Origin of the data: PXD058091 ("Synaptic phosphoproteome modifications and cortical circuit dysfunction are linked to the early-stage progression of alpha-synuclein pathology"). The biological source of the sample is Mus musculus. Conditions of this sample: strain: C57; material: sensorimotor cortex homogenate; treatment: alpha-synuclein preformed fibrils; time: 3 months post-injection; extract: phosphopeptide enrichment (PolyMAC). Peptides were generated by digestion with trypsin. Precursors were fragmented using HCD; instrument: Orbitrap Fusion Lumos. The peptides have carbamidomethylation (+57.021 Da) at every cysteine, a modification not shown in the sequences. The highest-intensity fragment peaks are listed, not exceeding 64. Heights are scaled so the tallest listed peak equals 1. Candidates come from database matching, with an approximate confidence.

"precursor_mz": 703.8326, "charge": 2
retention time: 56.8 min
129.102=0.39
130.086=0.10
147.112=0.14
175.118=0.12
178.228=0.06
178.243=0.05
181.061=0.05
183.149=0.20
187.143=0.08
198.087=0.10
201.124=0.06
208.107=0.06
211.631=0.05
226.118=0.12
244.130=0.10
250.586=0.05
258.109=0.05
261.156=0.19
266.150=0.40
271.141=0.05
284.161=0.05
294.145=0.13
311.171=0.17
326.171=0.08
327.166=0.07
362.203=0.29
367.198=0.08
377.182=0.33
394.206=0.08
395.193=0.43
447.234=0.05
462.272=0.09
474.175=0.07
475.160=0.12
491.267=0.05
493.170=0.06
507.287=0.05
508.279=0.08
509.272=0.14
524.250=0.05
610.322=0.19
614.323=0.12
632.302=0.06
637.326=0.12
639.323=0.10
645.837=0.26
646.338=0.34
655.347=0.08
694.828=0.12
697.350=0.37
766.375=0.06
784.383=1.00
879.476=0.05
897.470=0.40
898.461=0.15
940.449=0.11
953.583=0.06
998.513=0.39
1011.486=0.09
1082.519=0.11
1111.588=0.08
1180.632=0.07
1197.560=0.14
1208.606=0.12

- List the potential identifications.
  QS[Phospho]LTLSSTFTNK
How sure: 99%

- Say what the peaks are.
  129.102 [y1-H2O], 130.086 [y1-NH3], 147.112 [y1], 198.087 [b2-H3PO4], 201.124 [int. LS], 244.130 [y2-NH3], 261.156 [y2], 311.171 [b3-H3PO4], 362.203 [y3], 493.170 [b4-NH3], 509.272 [y4], 610.322 [y5], 694.828 [p-H2O(2+)], 697.350 [y6], 766.375 [y7-H2O], 784.383 [y7], 897.470 [y8], 998.513 [y9]

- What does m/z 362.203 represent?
  The identity of the m/z 362.203 peak is y3: the last 3 residues (TNK), charge 1+.

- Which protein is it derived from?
  High affinity choline transporter 1 (Slc5a7, Q8BGY9), residues 549 to 560.

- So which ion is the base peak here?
  m/z 784.383 is labelled y7, which refers to the last 7 residues (SSTFTNK), charge 1+.